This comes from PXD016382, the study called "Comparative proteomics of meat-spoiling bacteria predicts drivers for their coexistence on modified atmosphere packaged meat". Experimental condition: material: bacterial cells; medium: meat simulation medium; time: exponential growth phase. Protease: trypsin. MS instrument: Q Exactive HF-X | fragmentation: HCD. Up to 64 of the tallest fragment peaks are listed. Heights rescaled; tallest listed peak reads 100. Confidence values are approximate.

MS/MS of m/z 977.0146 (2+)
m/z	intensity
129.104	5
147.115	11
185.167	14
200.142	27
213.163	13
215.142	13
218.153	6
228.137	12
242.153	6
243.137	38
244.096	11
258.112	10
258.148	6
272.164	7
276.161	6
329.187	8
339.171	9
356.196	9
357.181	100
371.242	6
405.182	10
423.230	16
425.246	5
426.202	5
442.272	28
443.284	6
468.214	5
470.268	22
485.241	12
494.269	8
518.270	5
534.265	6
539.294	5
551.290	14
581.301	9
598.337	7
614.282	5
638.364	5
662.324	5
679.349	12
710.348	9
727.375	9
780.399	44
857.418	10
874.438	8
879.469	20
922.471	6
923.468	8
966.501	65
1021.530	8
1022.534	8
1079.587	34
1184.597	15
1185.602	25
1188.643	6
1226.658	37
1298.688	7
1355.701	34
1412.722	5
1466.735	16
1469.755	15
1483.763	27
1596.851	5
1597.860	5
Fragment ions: 147.115 [y1] | 276.161 [y2] | 423.230 [y3] | 551.290 [y4] | 679.349 [y5] | 780.399 [y6] | 879.469 [y7] | 966.501 [y8] | 1079.587 [y9] | 1226.658 [y10] | 1355.701 [y11] | 1483.763 [y12] | 1596.851 [y13] | 243.137 [b2] | 357.181 [b3] | 470.268 [b4] | 727.375 [b6] | 874.438 [b7] | 129.104 [y1-H2O] | 258.148 [y2-H2O] | 534.265 [y4-NH3] | 662.324 [y5-NH3] | 1466.735 [y12-NH3] | 339.171 [b3-H2O] | 581.301 [b5-NH3] | 710.348 [b6-NH3] | 857.418 [b7-NH3] | 215.142 [a2] | 329.187 [a3] | 442.272 [a4] | 200.142 [int. NI-CO] | 228.137 [int. NI] | 242.153 [int. IQ] | 244.096 [int. EN] | 258.112 [int. QE] | 356.196 [int. NIQ] | 405.182 [int. QEF] | 485.241 [int. ENIQ] | 518.270 [int. IQEF] | 1597.860 [y13 isotope]
Sequences that fit: {"IENIQEFLSVTQQFEK": "almost certain, 99%"}
Modifications: none
Chemical formula: C88H137N21O29
Theoretical neutral mass: 1951.9891 Da
Explained intensity: 79%
Cleavages seen: 14 of 15
Measured neutral mass: 1952.015 Da